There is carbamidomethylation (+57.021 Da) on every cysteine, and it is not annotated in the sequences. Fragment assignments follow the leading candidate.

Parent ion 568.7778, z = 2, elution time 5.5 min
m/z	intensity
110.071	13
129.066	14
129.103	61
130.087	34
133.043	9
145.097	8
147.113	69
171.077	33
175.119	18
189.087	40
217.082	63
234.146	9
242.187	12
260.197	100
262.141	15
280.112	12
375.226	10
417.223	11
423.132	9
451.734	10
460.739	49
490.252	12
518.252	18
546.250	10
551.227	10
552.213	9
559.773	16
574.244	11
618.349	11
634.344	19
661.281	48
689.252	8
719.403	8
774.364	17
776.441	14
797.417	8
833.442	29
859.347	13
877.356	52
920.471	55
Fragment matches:
mz,ion
260.20,y(2)
147.11,y(1)
217.08,b(2)
129.10,y(1)-H2O
920.47,y(9)
877.36,b(9)
460.74,y(9)++
189.09,a(2)
130.09,y(1)-NH3
833.44,y(8)
518.25,y(10)++
559.77,precursor-H2O++
859.35,b(9)-H2O
490.25,y(4)
242.19,y(2)-H2O
417.22,y(8)++
618.35,y(5)
451.73,y(9)-H2O++
375.23,y(3)
Best match: TDSGGTKDDLK (confidence 0.99)
Modifications: none | Molecular formula: C45H77N13O21 | Mass error: +4.7 ppm | Share of listed intensity explained: 69% | Cleavages seen: 8 of 10 | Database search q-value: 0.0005 | Order taken from the database: G4-T6

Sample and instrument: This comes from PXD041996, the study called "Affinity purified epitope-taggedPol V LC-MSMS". organism=Arabidopsis thaliana. Experimental condition: strain: T87 cell line; material: cultured cells; genotype: stably expressing 3xFLAG-10xHis-NRPE1 and GFP; extract: anti-FLAG affinity purified Pol V complex; medium: JPL3 medium. Peptides were generated by digestion with trypsin. Data were collected with HCD fragmentation on Q Exactive.